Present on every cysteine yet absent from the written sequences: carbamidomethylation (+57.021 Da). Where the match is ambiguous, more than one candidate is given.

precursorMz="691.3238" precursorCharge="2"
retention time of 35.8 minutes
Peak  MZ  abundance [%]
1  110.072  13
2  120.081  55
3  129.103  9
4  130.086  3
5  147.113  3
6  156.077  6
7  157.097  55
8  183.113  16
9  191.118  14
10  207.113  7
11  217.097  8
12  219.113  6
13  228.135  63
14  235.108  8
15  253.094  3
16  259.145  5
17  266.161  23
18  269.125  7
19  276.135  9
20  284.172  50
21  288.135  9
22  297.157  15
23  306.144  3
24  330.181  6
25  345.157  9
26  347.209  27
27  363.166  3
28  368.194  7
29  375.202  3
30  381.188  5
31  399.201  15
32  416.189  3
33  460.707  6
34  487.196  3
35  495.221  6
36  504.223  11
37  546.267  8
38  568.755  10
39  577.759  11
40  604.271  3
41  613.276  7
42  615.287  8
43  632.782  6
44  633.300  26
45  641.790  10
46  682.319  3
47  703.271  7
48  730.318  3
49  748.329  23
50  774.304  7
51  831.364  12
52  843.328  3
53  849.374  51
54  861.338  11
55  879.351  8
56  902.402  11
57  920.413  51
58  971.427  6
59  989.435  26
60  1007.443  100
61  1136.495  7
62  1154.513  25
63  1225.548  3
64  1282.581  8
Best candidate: VGAFSATDSFDHK
Posterior probability: 99%
Chemical formula: C61H88N16O21
Share of listed intensity explained: 88%
Source protein: Parvalbumin alpha (PVALB, P20472)
Organism: Homo sapiens
Precursor neutral mass: 1380.633 Da
Residues whose order the peaks leave open: none
Matched peaks: imm. H = 110.072, imm. F = 120.081, a2 = 129.103, y1-NH3 = 130.086, y1 = 147.113, b2 = 157.097, int AF-CO = 191.118, int FS-CO = 207.113, int FS-H2O = 217.097, int AF = 219.113, b3 = 228.135, int FS = 235.108, int DH = 253.094, y2-H2O = 266.161, int GAF = 276.135, y2 = 284.172, int AFS-H2O = 288.135, int AFS = 306.144, a4 = 347.209, int GAFS = 363.166, b4 = 375.202, y3-H2O = 381.188, y3 = 399.201, y7-H2O^2 = 416.189, y8^2 = 460.707, int SFDH = 487.196, y9-H2O^2 = 495.221, y9^2 = 504.223, y4 = 546.267, y10-H2O^2 = 568.755, y10^2 = 577.759, y11-H2O^2 = 604.271, y11^2 = 613.276, y5-H2O = 615.287, y12-H2O^2 = 632.782, y5 = 633.300, y12^2 = 641.790, prec-H2O^2 = 682.319, y6-H2O = 730.318, y6 = 748.329, y7-H2O = 831.364, y7 = 849.374, y8-H2O = 902.402, y8 = 920.413, y9-H2O = 989.435, y9 = 1007.443, y10-H2O = 1136.495, y10 = 1154.513, y11 = 1225.548, y12 = 1282.581

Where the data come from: Sample organism: Homo sapiens. Acquired with HCD fragmentation.